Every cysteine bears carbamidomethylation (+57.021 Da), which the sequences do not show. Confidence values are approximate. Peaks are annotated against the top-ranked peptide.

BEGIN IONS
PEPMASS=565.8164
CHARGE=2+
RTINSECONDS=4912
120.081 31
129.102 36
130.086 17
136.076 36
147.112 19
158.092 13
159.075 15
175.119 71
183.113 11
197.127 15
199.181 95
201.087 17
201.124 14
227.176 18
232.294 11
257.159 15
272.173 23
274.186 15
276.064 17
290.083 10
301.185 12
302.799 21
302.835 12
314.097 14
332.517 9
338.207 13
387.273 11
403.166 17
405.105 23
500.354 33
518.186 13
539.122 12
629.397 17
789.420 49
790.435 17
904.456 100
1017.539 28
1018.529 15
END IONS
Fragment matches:
- 175.119: y1 +R
- 274.186: y2 +V
- 387.273: y3 +I
- 500.354: y4 +L
- 629.397: y5 +E
- 789.420: y6 +C
- 904.456: y7 +D
- 1017.539: y8 +L
- 227.176: b2 +LL
- 158.092: y1-NH3
- 257.159: y2-NH3
- 199.181: a2
- 276.064: DC internal
- 290.083: CE internal
- 403.166: CEL internal
- 405.105: DCE internal
ID: LLDCELIVR
Assignment confidence: firm
Bonds covered: 8 of 8
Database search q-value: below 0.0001
Organism: Proteus mirabilis
Neutral mass: 1129.618 Da

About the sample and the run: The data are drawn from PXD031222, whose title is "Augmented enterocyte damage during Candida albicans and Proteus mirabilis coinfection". Species listed for the study: Candida albicans and Proteus mirabilis HI4320. Sample conditions: strain: HI4320; medium: KBM cell culture medium; treatment: none (unconditioned medium); time: 5 h. Peptides were produced with trypsin as the protease. Spectrometer: Q Exactive HF.